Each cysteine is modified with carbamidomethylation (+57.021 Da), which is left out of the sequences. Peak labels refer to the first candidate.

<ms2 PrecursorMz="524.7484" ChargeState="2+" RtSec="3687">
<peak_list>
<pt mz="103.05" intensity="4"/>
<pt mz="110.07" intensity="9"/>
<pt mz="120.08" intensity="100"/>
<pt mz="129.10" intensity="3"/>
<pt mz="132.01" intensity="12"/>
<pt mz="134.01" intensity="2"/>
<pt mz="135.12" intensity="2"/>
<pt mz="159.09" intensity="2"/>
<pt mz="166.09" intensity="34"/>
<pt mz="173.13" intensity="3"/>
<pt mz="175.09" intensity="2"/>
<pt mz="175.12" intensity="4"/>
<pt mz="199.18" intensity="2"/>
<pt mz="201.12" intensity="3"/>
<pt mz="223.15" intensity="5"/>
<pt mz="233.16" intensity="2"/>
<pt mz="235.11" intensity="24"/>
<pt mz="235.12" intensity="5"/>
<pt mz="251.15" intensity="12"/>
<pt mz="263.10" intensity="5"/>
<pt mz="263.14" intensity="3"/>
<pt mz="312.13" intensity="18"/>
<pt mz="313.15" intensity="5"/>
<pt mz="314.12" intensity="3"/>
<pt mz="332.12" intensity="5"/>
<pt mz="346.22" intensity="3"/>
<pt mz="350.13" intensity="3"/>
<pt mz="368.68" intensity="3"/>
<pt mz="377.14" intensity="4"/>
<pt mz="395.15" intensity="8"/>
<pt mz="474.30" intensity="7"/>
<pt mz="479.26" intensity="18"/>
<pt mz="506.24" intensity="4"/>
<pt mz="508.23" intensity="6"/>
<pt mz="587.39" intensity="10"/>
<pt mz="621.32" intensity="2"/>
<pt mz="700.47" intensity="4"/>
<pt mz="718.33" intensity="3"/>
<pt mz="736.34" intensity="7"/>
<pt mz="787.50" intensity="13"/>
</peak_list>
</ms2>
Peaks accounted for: y1 = 166.09, y2 = 313.15, b3 = 395.15, b4 = 508.23, b5 = 621.32, b6 = 736.34, b6^2 = 368.68, b3-H2O = 377.14, b6-H2O = 718.33, int HL-CO = 223.15, int DF-CO = 235.11, int PH = 235.12, int HL = 251.15, int DF = 263.10, int HLLD = 479.26, imm H = 110.07, imm F = 120.08
Peptide: CPHLLDFF - 0.99
Molecular formula: C50H69N11O12S | Precursor error: -2.4 ppm | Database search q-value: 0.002 | From protein: Neutrophil cytosol factor 1 (Ncf1, Q09014) | Position in protein: 111-118 | Order taken from the database: C1-H3

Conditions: The sample was prepared from Mus musculus. Digested with trypsin. Method used for fragmentation: HCD.